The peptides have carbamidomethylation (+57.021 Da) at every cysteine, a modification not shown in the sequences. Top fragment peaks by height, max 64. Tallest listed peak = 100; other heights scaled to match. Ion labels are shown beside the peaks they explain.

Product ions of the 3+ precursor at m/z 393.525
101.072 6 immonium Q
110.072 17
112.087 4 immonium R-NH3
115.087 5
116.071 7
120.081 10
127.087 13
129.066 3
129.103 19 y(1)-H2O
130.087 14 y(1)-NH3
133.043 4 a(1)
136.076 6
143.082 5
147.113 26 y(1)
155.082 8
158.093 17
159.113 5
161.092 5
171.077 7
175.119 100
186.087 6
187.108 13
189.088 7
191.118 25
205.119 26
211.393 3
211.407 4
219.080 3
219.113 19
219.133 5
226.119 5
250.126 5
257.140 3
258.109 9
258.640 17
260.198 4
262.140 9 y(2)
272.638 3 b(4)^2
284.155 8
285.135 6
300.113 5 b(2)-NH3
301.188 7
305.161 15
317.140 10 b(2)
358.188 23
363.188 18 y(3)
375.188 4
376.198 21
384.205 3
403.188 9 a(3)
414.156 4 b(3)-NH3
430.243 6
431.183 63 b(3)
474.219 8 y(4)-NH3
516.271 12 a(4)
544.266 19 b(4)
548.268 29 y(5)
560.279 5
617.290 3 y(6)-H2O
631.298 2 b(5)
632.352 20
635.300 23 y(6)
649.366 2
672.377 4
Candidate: CRNLSGQTDK
Confidence: 99%
Could also be: -
Modified residues: only the fixed ones; Formula: C45H79N17O18S; Calculated mass: 1177.5510 Da; Bond coverage: 7 of 9; Protein match: Alpha-2-macroglobulin-like protein 1 (A2ML1, A8K2U0); Protein's organism: Homo sapiens; Measured neutral mass: 1177.553 Da; Order taken from the database: C1-R2, G6-Q7

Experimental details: Material from Homo sapiens was analysed. Sample conditions: material: stimulated saliva; extract: LysC and trypsin digest; method: nano-LC C18 reversed phase, Q Exactive HF, top12 DDA HCD. Digest: trypsin. Fragmentation technique: HCD.